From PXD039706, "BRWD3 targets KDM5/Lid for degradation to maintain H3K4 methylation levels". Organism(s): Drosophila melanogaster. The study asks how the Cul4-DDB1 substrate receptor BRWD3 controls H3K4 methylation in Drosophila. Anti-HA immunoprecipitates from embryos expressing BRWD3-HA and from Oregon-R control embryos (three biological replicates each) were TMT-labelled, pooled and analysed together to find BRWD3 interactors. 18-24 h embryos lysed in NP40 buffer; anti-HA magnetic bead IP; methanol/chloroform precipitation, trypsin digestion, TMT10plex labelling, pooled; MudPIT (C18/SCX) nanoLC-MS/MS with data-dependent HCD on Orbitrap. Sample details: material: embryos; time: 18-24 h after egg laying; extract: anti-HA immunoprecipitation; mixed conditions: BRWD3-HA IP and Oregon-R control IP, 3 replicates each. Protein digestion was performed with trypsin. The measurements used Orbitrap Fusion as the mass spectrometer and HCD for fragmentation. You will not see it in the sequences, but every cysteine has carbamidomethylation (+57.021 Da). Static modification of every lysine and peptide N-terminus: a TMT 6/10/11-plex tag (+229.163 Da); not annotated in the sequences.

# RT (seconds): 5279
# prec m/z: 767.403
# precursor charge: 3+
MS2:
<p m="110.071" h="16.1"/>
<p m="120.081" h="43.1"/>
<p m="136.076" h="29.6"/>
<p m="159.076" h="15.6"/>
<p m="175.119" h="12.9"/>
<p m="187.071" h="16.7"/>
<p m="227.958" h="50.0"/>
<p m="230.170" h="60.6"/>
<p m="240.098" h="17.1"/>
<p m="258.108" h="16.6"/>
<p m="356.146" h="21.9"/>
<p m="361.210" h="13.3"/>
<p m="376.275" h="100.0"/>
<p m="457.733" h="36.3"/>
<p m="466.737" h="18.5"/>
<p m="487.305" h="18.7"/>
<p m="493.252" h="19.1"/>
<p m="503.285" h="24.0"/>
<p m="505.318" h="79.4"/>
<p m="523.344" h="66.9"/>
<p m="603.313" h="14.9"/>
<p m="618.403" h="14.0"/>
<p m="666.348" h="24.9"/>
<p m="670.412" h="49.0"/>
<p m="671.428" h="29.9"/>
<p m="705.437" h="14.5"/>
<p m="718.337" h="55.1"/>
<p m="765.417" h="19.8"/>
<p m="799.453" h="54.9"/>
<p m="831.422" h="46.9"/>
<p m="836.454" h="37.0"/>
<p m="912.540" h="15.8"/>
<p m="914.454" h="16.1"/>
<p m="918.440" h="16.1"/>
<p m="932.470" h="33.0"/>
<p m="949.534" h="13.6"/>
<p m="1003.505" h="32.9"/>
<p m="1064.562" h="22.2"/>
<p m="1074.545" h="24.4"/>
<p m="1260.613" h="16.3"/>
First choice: MQNDLTAAGEQLEFFK
Confidence: high, 99%
Runners-up: none in contention
Formula: C97[13C]8H164N22[15N]2O31S
Backbone bonds with an ion: 13 of 15
Source protein: Centrosomal protein 135kDa, isoform B (Cep135, M9MSL4)
Position in protein: 212-227
Neutral mass: 2299.187 Da
Peaks accounted for: 376.275 (y_1); 523.344 (y_2); 670.412 (y_3); 799.453 (y_4); 912.540 (y_5); 361.210 (b_1); 603.313 (b_3); 718.337 (b_4); 831.422 (b_5); 932.470 (b_6); 1003.505 (b_7); 1074.545 (b_8); 1260.613 (b_10); 914.454 (b_6-H2O); 159.076 (int. GE-CO); 187.071 (int. GE); 240.098 (int. EQ-H2O); 258.108 (int. EQ); 120.081 (Imm-F); 230.170 (intact tag)